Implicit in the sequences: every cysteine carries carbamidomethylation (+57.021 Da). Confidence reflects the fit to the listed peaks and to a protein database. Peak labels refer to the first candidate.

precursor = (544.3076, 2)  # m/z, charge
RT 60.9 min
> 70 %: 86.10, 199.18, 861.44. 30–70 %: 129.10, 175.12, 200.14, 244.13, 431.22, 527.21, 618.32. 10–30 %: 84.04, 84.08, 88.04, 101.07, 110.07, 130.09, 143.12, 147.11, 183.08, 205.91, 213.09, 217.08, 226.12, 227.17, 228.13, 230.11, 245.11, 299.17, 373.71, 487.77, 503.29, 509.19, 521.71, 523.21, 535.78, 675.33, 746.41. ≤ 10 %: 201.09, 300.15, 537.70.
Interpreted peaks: 175.12 y1 +R, 503.29 y4 +TQV, 618.32 y5 +D, 746.41 y6 +K, 373.71 y6++, 861.44 y7 +D, 431.22 y7++, 487.77 y8++ +I, 227.17 b2 +LI, 199.18 a2, 200.14 internal QV-CO, 217.08 internal DT, 228.13 internal QV, 230.11 internal TQ, 244.13 internal DK, 84.04 Q-NH3 immonium, 84.08 K-NH3 immonium, 86.10 L/I immonium, 88.04 D immonium, 101.07 Q immonium
Rank 1: LIDKDTQVR
Probability correct: 99%
Theoretical neutral mass: 1086.6033 Da; Error: -2.5 ppm; Share of listed intensity explained: 64%; Backbone bonds with an ion: 6 of 8; Neutral mass: 1086.601 Da; Order not shown by the fragments: T6-V8

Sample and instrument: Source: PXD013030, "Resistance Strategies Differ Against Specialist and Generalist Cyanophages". Recorded for this sample: organism: Synechococcus; treatment: cyanophage infection. Digestion was done with trypsin. Setup: Q Exactive, HCD.